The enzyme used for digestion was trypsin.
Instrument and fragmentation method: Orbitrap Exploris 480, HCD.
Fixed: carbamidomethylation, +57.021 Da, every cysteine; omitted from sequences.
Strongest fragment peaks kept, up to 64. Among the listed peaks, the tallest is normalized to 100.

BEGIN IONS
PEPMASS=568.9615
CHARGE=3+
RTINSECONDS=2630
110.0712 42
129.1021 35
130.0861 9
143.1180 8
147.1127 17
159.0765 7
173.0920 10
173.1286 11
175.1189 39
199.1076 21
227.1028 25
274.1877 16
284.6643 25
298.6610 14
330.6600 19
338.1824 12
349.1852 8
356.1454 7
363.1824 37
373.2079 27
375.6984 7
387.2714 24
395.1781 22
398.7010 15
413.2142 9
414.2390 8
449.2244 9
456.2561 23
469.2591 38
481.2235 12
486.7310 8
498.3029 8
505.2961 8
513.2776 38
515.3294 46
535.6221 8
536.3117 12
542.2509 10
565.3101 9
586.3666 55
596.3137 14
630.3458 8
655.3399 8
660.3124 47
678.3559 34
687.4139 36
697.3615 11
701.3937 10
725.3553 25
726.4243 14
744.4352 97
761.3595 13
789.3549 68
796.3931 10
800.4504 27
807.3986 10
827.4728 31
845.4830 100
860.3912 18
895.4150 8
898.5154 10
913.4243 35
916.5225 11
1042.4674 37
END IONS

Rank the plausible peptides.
{"GRIEGM[Oxidation]EATGTAQIVR": "near certain, 99%"}

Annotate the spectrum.
159.0765 is int(TG), 173.0920 is int(AT), 175.1189 is y1, 274.1877 is y2, 330.6600 is b6 2+, 387.2714 is y3, 395.1781 is b7 2+, 414.2390 is y8-H2O 2+, 456.2561 is b4, 481.2235 is b9 2+, 498.3029 is y4-NH3, 513.2776 is b5, 515.3294 is y4, 586.3666 is y5, 596.3137 is b6-CH4SO, 660.3124 is b6, 687.4139 is y6, 725.3553 is b7-CH4SO, 726.4243 is y7-H2O, 744.4352 is y7, 761.3595 is a7, 789.3549 is b7, 796.3931 is b8-CH4SO, 827.4728 is y8-H2O, 845.4830 is y8, 860.3912 is b8, 898.5154 is y9-H2O, 916.5225 is y9
Another precursor seems to contribute: SLHGIGVTPEK [z=2] - 147.1127 is y1, 338.1824 is b3, 373.2079 is y3, 565.3101 is b6, 630.3458 is y6, 800.4504 is y8